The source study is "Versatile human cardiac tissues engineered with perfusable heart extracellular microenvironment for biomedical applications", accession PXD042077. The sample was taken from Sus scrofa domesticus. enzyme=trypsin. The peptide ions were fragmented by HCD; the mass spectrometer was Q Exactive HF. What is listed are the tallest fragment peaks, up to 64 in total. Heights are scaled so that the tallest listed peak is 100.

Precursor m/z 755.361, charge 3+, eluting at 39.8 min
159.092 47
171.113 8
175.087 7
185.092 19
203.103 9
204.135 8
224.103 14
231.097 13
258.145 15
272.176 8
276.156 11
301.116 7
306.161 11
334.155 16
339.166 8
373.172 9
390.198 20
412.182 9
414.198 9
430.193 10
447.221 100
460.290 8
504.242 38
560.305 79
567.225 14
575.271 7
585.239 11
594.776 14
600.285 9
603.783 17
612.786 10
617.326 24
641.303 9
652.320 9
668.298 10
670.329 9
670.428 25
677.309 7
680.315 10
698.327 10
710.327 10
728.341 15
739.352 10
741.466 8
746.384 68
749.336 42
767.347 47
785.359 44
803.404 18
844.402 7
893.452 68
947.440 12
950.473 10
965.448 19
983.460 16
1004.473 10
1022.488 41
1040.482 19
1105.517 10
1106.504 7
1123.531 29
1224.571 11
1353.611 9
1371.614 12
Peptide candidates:
1. EGFGH(cam)LSPTGTTEFWLGNEK | 0.35
2. (cam)-EGFGHLSPTGTTEFWLGNEK | 0.25
Peak labels, assuming the first: {"y2": 276.16, "y3": 390.20, "y4": 447.22, "y5": 560.31, "y6": 746.38, "y7": 893.45, "y8": 1022.49, "y9": 1123.53, "y11^2": 641.30, "b5": 585.24, "b6": 698.33, "b7": 785.36, "b9": 983.46, "b10": 1040.48, "b13": 1371.61, "y2-18": 258.15, "y3-17": 373.17, "y4-17": 430.19, "y8-18": 1004.47, "y9-17": 1106.50, "b5-18": 567.23, "b6-18": 680.32, "b7-18": 767.35, "b9-18": 965.45, "b13-18": 1353.61, "b13-18^2": 677.31, "a6": 670.33, "int. LG": 171.11, "int. SP": 185.09, "int. TT": 203.10, "int. TE": 231.10, "int. GNE": 301.12, "int. FW-28": 306.16, "int. FW": 334.16, "int. LGNE": 414.20, "immonium W": 159.09}